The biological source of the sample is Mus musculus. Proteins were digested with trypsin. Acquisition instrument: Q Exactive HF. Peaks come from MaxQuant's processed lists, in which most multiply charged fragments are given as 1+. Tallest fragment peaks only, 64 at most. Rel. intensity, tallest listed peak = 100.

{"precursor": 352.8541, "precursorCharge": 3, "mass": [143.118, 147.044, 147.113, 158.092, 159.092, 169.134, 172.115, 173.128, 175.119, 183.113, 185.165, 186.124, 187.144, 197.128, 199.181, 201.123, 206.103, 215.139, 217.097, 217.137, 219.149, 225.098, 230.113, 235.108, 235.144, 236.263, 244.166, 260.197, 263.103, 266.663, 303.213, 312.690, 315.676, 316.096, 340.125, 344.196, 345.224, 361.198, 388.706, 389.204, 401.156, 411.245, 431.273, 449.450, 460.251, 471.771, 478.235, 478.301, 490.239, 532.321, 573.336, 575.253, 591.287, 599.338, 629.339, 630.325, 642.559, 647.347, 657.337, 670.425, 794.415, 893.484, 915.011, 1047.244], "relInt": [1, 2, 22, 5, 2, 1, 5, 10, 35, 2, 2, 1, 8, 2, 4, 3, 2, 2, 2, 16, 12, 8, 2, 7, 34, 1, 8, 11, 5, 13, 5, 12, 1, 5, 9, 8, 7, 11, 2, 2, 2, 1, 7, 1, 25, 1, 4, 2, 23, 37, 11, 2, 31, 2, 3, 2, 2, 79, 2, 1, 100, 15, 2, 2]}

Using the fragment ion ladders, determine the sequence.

Precursor neutral mass is 1055.540 Da (m/z 352.8541, charge state 3+).

Reading the y ions from the C-terminus, with water plus a proton (19.018) as the start:
y1 175.119: +156.101 = R
y2 303.213: +128.094 = K
y3 431.273: +128.060 = Q
y4 532.321: +101.048 = T
y5 647.347: +115.026 = D
y6 794.415: +147.068 = F
y7 893.484: +99.069 = V
The last y ion falls 163.06 short of MH+, which corresponds to Y

For the matched peptide, YVFDTQKR, the calculated mass is 1055.540 Da.

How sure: 0.99
Matched peaks:
158.092  y1-NH3+
175.119  y1+
230.113  internal TQ
235.108  internal FD-CO
235.144  a2+
263.103  internal FD
266.663  y4++
303.213  y2+
388.706  y6-H2O++
431.273  y3+
532.321  y4+
629.339  y5-H2O+
630.325  y5-NH3+
647.347  y5+
794.415  y6+
893.484  y7+